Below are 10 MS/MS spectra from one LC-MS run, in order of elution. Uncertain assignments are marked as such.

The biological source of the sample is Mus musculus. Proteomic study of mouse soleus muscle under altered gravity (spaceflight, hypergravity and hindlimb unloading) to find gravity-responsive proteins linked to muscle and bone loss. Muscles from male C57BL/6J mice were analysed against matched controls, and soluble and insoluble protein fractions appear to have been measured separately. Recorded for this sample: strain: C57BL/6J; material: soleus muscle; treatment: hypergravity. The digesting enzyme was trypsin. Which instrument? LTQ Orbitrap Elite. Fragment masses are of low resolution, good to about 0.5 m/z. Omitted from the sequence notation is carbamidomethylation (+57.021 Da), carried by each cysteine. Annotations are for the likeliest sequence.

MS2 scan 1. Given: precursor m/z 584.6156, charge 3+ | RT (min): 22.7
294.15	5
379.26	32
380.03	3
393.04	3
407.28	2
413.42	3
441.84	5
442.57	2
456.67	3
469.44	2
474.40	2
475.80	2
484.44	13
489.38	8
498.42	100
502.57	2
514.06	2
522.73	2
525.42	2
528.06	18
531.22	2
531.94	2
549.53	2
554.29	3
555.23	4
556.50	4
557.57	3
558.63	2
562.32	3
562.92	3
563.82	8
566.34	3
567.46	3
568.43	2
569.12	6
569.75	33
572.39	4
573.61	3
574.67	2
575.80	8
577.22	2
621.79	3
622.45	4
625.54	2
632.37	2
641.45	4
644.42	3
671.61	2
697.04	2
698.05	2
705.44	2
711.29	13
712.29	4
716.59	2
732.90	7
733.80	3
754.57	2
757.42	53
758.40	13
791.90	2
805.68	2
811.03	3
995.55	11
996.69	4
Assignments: 379.26 is y7²⁺; 413.42 is b9²⁺; 441.84 is b10²⁺; 489.38 is b11-H2O²⁺; 498.42 is b11²⁺; 566.34 is b6-H2O; 575.80 is y12-H2O²⁺; 644.42 is y6; 757.42 is y7; 758.40 is y7+i; 995.55 is b11; 996.69 is b11+i
Assignment: GARGEP(ox)GPSGLP(ox)GP(ox)P(ox)GER
Chance of being right: 0.55
Alternative assignments: GARGEPGP(ox)SGLP(ox)GP(ox)P(ox)GER, probability 0.20
Localization is not certain.

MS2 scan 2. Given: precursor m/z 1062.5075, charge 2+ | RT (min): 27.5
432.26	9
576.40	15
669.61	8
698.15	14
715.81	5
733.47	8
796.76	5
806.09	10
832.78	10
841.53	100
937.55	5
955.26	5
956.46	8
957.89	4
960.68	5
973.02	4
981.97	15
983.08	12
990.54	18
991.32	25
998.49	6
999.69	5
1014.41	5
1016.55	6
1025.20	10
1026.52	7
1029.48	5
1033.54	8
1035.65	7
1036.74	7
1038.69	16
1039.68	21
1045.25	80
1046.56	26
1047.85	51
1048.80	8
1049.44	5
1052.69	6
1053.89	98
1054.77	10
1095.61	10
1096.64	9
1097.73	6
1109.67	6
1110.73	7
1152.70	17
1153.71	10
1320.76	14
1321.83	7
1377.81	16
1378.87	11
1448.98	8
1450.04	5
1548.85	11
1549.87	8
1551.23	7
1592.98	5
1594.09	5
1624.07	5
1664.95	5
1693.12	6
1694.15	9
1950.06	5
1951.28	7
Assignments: 432.26 is y4; 576.40 is y6; 669.61 is y14²⁺; 698.15 is y15²⁺; 733.47 is y16²⁺; 937.55 is b12-H2O; 955.26 is b12; 990.54 is y22²⁺; 998.49 is y10-NH3; 1025.20 is y23-H2O²⁺; 1053.89 is precursor-H2O²⁺; 1095.61 is y11-NH3; 1096.64 is y11-NH3+i; 1109.67 is b14; 1152.70 is y12-NH3; 1153.71 is y12-NH3+i; 1320.76 is y14-NH3; 1321.83 is y14-NH3+i; 1377.81 is y15-NH3; 1378.87 is y15-NH3+i; 1548.85 is b18; 1549.87 is b18+i; 1664.95 is a20; 1950.06 is b23
Assignment: GSP(ox)GEAGSAGPAGPP(ox)GLRGSP(ox)GSR
Chance of being right: 0.40

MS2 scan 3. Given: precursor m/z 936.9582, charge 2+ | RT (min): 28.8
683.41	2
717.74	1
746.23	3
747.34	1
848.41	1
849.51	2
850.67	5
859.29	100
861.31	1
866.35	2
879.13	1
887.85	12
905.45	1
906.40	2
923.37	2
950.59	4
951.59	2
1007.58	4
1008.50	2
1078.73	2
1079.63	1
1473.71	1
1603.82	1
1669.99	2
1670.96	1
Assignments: 683.41 is y7; 746.23 is y17²⁺; 848.41 is b10-H2O; 859.29 is y19²⁺; 887.85 is y20²⁺; 905.45 is b11-H2O; 906.40 is b11-NH3; 923.37 is b11; 950.59 is y10; 951.59 is y10+i; 1007.58 is y11; 1008.50 is y11+i
Assignment: VGP(ox)P(ox)GPSGNAGPP(ox)GP(ox)P(ox)GPVGK
Chance of being right: 0.45
Alternative assignments: VGP(ox)P(ox)GPSGNAGPP(ox)GPP(ox)GP(ox)VGK, probability 0.15
Localization is not certain.

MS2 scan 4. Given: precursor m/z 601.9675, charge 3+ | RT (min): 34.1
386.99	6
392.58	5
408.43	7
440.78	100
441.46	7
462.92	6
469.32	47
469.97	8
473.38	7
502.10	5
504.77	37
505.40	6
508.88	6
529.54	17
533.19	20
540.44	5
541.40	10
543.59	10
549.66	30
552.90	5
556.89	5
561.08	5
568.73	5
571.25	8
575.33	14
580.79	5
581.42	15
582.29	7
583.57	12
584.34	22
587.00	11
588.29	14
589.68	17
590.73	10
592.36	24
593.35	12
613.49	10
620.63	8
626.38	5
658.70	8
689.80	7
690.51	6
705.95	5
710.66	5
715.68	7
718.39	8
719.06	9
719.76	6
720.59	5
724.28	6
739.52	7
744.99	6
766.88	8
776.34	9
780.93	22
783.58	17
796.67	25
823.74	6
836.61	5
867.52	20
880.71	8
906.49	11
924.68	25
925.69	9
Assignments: 440.78 is y10²⁺; 469.32 is y11²⁺; 504.77 is y12²⁺; 613.49 is y7; 626.38 is b7; 718.39 is y17²⁺; 783.58 is y9; 796.67 is b9; 823.74 is y19²⁺; 867.52 is b10; 880.71 is y10; 924.68 is b11; 925.69 is b11+i
Assignment: TGPP(ox)GP(ox)SGIAGPP(ox)GPP(ox)GAAGK
Chance of being right: 0.40
Alternative assignments: TGP(ox)P(ox)GPSGIAGPP(ox)GPP(ox)GAAGK, probability 0.10; TGP(ox)PGP(ox)SGIAGPP(ox)GPP(ox)GAAGK, probability 0.05
Localization is not certain.

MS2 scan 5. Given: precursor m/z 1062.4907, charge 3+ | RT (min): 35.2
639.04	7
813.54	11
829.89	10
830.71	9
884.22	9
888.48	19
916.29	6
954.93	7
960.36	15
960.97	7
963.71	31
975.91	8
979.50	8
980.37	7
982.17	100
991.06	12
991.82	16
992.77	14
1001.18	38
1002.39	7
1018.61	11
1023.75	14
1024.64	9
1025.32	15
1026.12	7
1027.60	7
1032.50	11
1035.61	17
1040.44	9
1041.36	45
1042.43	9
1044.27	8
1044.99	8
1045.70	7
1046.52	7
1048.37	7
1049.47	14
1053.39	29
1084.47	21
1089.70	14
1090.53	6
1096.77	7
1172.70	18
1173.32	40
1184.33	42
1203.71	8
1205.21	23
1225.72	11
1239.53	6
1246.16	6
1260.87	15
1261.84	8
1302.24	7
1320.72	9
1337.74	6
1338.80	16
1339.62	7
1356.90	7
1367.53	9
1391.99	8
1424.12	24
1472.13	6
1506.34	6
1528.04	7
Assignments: 963.71 is y20²⁺; 982.17 is y32³⁺; 1001.18 is y33³⁺; 1018.61 is b13-NH3 or y22-H2O²⁺; 1027.60 is y22²⁺; 1035.61 is b13; 1049.47 is b26²⁺; 1089.70 is y10; 1090.53 is y10+i; 1203.71 is b15; 1225.72 is y27²⁺; 1260.87 is b16; 1261.84 is b16+i; 1320.72 is y13; 1338.80 is y29²⁺; 1356.90 is b32²⁺; 1367.53 is y30²⁺; 1391.99 is y14; 1424.12 is y31²⁺; 1506.34 is b35²⁺
Assignment: GGAGPP(ox)GPEGGKGPAGPP(ox)GPP(ox)GASGSP(ox)GLQGM(ox)P(ox)GER
Chance of being right: 0.35

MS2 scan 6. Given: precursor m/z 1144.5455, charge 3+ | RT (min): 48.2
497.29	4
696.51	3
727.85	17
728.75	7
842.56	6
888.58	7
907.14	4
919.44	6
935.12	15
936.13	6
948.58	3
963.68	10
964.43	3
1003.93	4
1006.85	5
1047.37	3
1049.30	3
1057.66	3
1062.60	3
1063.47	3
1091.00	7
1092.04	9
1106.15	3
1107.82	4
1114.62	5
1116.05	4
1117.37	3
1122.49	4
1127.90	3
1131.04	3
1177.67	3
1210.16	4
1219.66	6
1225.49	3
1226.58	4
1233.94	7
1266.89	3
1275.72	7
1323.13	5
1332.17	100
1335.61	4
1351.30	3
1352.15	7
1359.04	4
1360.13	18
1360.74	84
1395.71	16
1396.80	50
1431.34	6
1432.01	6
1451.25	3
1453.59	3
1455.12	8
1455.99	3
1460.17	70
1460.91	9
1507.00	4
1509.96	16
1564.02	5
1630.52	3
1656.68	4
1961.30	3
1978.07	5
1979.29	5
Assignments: 497.29 is b6-NH3; 727.85 is y24³⁺ or y16²⁺; 935.12 is y20²⁺; 963.68 is y21²⁺; 1057.66 is y11; 1062.60 is y23²⁺; 1091.00 is y24²⁺; 1114.62 is y12; 1226.58 is y27²⁺; 1360.13 is y30²⁺; 1395.71 is y31²⁺; 1431.34 is y32²⁺; 1460.17 is y33²⁺; 1978.07 is b23
Assignment: GNDGAVGAAGPP(ox)GP(ox)TGPTGPP(ox)GFP(ox)GAVGAKGEAGP(ox)QGAR
Chance of being right: 0.30
Alternative assignments: GNDGAVGAAGP(ox)P(ox)GPTGPTGPP(ox)GFP(ox)GAVGAKGEAGP(ox)QGAR, probability 0.05
Localization is not certain.

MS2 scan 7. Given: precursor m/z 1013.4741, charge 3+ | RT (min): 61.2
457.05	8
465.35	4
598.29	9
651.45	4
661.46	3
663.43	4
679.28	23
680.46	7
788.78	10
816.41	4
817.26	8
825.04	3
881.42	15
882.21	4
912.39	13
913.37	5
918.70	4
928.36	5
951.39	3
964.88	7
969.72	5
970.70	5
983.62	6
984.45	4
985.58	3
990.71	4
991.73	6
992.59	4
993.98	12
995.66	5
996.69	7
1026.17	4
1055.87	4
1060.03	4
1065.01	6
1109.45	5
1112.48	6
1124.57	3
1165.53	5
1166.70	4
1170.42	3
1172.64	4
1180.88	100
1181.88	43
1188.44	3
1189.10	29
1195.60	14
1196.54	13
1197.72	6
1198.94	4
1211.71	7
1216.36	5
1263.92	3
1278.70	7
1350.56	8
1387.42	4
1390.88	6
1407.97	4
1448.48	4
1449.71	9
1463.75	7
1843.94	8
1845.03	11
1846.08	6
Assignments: none made
Assignment: unknown

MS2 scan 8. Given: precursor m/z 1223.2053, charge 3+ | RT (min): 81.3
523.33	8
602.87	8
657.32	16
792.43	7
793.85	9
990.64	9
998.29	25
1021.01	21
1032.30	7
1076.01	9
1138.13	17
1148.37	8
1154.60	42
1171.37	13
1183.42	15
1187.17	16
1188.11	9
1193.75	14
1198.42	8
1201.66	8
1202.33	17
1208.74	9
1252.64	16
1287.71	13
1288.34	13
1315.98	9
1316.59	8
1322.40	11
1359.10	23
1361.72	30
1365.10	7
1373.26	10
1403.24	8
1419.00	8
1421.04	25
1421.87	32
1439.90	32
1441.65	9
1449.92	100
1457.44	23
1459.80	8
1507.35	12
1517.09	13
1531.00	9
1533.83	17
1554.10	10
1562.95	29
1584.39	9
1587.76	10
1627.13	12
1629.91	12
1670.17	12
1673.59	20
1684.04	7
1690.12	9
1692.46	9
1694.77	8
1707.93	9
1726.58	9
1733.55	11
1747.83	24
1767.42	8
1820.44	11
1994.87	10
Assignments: none made
Assignment: no confident match

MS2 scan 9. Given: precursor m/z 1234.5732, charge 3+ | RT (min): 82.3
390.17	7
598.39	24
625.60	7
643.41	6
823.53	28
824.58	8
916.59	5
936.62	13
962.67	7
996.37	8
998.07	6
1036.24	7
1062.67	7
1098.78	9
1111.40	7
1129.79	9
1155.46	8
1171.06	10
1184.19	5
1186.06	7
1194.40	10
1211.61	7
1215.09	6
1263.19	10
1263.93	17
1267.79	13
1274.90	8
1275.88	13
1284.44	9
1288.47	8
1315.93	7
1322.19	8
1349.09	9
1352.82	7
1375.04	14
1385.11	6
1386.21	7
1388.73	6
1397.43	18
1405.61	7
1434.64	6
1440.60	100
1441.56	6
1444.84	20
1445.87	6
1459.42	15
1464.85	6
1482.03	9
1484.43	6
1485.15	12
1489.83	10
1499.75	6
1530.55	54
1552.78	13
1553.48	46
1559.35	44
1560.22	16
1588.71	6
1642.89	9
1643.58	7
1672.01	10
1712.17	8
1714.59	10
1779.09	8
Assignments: 598.39 is y5; 643.41 is b8; 823.53 is y7; 824.58 is y7+i; 936.62 is y8; 1129.79 is y21²⁺; 1184.19 is b27-H2O²⁺; 1263.19 is y24²⁺; 1440.60 is b31²⁺; 1444.84 is b17; 1445.87 is b17+i; 1482.03 is y29²⁺; 1530.55 is y30²⁺; 1552.78 is b33²⁺; 1642.89 is y33²⁺
Assignment: TGDSGPAGPP(ox)GPP(ox)GPP(ox)GPP(ox)GPPSGGYDFSFLPQPPQEK
Chance of being right: 0.35

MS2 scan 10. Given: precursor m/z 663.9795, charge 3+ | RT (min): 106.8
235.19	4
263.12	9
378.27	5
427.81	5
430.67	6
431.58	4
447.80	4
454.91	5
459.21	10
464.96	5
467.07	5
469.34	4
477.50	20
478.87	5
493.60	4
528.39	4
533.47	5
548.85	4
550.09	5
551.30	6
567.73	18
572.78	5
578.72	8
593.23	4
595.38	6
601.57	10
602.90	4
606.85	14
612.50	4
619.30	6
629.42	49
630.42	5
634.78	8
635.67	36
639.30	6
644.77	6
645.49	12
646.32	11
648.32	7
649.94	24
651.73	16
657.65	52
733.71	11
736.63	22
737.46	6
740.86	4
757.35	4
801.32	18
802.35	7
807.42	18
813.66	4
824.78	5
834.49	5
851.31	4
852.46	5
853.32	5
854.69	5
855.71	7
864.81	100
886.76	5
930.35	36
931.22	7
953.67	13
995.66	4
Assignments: 235.19 is a2; 263.12 is b2; 378.27 is b3; 477.50 is y8²⁺; 567.73 is b9²⁺; 657.65 is y11²⁺; 733.71 is y12²⁺; 864.81 is y14²⁺; 930.35 is y15²⁺; 953.67 is y8
Assignment: MMDFETFLPMLQHISK and a sodium ion in place of a proton (+21.982 Da), position not fixed by the fragments
Chance of being right: 0.90
Source protein: Myosin light chain 3 (Myl3, P09542)
Protein positions: 117-132